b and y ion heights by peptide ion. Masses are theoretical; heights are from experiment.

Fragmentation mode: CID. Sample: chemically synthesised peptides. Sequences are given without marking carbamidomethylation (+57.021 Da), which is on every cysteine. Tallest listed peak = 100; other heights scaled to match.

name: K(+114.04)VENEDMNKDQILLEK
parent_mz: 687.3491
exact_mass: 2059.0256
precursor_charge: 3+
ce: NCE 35
masses: [276.155, 342.214, 357.674, 372.237, 389.239, 415.188, 429.750, 471.256, 480.708, 493.798, 502.324, 537.730, 550.819, 585.299, 601.777, 615.408, 616.339, 659.291, 673.853, 714.342, 723.320, 738.374, 743.466, 779.862, 795.396, 829.369, 836.404, 858.493, 859.917, 892.946, 909.451, 957.467, 960.409, 1074.452, 1100.631, 1202.547, 1317.574, 1445.633]
heights: [18.01, 20.00, 5.00, 2.00, 35.01, 2.00, 3.00, 22.00, 5.00, 9.00, 56.01, 4.00, 29.00, 3.00, 39.99, 39.99, 24.00, 39.99, 100.00, 5.00, 14.00, 6.00, 41.99, 29.00, 14.00, 5.00, 40.99, 77.98, 66.99, 20.00, 20.00, 26.00, 22.00, 4.00, 8.00, 3.00, 2.00, 2.00]
annotation: ["y2", "b2", "b5²⁺", "y6²⁺", "y3", "b6²⁺", "y7²⁺", "b3", "b7²⁺", "y8²⁺", "y4", "b8²⁺", "y9²⁺", "b4", "b9²⁺", "y5", "y10²⁺", "b10²⁺", "y11²⁺", "b5", "b11²⁺", "y12²⁺", "y6", "b12²⁺", "y13²⁺", "b6", "b13²⁺", "y7", "y14²⁺", "b14²⁺", "y15²⁺", "b15²⁺", "b7", "b8", "y9", "b9", "b10", "b11"]

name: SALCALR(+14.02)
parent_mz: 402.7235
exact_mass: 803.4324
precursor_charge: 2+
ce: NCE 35
masses: [159.076, 189.135, 272.160, 302.219, 323.689, 359.207, 373.256, 432.191, 503.228, 533.286, 616.312, 646.370]
heights: [11.00, 7.00, 13.00, 6.00, 100.00, 4.00, 17.00, 6.00, 3.00, 41.99, 4.00, 27.00]
annotation: ["b2", "y1", "b3", "y2", "y5²⁺", "y6²⁺", "y3", "b4", "b5", "y4", "b6", "y5"]

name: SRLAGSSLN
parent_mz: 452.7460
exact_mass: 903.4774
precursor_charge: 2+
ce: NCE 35
masses: [133.061, 244.140, 246.145, 330.177, 333.177, 357.224, 386.719, 420.209, 428.262, 477.230, 485.283, 548.267, 572.315, 659.347, 661.352, 772.431]
heights: [16.00, 3.00, 8.00, 1.00, 9.00, 4.00, 12.00, 4.00, 13.00, 8.00, 4.00, 3.00, 18.01, 14.00, 6.00, 100.00]
annotation: ["y1", "b2", "y2", "b7²⁺", "y3", "b3", "b8²⁺", "y4", "b4", "y5", "b5", "y6", "b6", "b7", "y7", "b8"]

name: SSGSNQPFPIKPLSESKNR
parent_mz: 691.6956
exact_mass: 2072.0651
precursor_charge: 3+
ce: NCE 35
masses: [319.125, 360.685, 417.257, 433.168, 465.754, 504.289, 529.801, 561.226, 586.343, 620.820, 633.331, 634.870, 658.279, 677.362, 708.404, 720.363, 756.930, 785.399, 805.348, 820.960, 833.448, 877.981, 921.497, 930.500, 949.984, 993.524, 1015.484, 1058.595, 1143.579, 1268.732]
heights: [1.00, 1.00, 2.00, 3.00, 11.00, 5.00, 18.99, 9.00, 4.00, 3.00, 32.01, 58.98, 3.00, 2.00, 8.00, 8.00, 100.00, 1.00, 5.00, 7.00, 2.00, 21.00, 10.00, 26.00, 36.01, 2.00, 7.00, 2.00, 2.00, 2.00]
annotation: ["b4", "y6²⁺", "y3", "b5", "y8²⁺", "y4", "y9²⁺", "b6", "y10²⁺", "b12²⁺", "y5", "y11²⁺", "b7", "b13²⁺", "y12²⁺", "y6", "y13²⁺", "b15²⁺", "b8", "y14²⁺", "y7", "y15²⁺", "y16²⁺", "y8", "b18²⁺", "y18²⁺", "b10", "y9", "b11", "y11"]